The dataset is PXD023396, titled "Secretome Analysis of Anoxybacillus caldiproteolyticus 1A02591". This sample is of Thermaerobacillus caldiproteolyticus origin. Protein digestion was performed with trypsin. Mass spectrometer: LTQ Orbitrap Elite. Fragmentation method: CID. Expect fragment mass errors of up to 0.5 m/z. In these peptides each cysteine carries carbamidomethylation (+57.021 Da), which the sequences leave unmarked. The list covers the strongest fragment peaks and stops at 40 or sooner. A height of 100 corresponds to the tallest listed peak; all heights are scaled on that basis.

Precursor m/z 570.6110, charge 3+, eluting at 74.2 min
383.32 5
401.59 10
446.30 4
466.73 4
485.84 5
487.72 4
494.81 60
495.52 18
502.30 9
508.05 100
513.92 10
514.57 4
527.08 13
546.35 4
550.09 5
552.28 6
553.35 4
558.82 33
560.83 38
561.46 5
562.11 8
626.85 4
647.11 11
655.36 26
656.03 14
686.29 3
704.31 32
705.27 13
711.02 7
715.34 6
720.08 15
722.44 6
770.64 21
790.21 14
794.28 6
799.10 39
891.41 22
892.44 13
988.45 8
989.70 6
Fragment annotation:
y4 546.35
y6 794.28
y7 891.41
y7++ 446.30
y8 988.45
y8++ 494.81
y10++ 626.85
y11++ 655.36
y12++ 720.08
y13++ 770.64
y13+++ 513.92
y14++ 799.10
b7 722.44
b7-H2O 704.31
b7-H2O M+1 705.27
y7 M+1 892.44
Candidate: IGTEGTYPPFTFHDK (prob. 0.99)
Theoretical neutral mass: 1708.8097 Da | Precursor error: +0.9 ppm | Intensity explained: 46% | Bond coverage: 9 of 14 | Taxon: Thermaerobacillus caldiproteolyticus